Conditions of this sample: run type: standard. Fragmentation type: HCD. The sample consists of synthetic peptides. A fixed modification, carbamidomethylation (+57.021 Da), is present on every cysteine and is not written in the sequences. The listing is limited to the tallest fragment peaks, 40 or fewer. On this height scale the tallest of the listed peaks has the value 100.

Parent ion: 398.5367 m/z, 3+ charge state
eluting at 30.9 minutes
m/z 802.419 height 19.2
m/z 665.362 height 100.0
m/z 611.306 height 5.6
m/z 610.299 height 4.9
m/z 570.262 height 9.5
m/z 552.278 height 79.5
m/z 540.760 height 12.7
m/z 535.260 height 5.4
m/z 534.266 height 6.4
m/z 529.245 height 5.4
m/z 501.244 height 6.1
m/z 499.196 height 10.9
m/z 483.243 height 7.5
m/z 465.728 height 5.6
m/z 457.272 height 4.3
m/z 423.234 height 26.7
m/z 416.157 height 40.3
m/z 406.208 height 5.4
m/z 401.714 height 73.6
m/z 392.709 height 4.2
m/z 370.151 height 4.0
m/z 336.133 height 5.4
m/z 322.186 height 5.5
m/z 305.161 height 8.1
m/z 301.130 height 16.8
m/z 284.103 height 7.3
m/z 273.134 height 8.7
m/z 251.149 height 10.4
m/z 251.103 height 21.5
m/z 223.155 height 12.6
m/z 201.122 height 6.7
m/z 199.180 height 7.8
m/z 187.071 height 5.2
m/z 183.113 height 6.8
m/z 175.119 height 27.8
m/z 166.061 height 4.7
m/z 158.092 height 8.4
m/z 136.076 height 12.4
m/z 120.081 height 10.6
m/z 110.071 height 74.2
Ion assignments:
175.119	y1 +R
322.186	y2 +F
423.234	y3 +T
552.278	y4 +E
665.362	y5 +L
802.419	y6 +H
401.714	y6²⁺
483.243	y7²⁺ +Y
540.760	y8²⁺ +D
529.245	b4
158.092	y1-NH3
305.161	y2-NH3
406.208	y3-NH3
534.266	y4-H2O
392.709	y6-H2O²⁺
501.244	b8-H2O²⁺
201.122	a2
223.155	int(HL-CO)
251.149	int(HL)
273.134	int(YH-CO)
301.130	int(YH)
416.157	int(DYH)
110.071	imm H
120.081	imm F
136.076	imm Y
Top hit: LDYHLETFR
Match probability: 0.99
Theoretical neutral mass: 1192.5877 Da | Mass error: +0.5 ppm | Cleavages seen: 8 of 8 | Precursor neutral mass: 1192.588 Da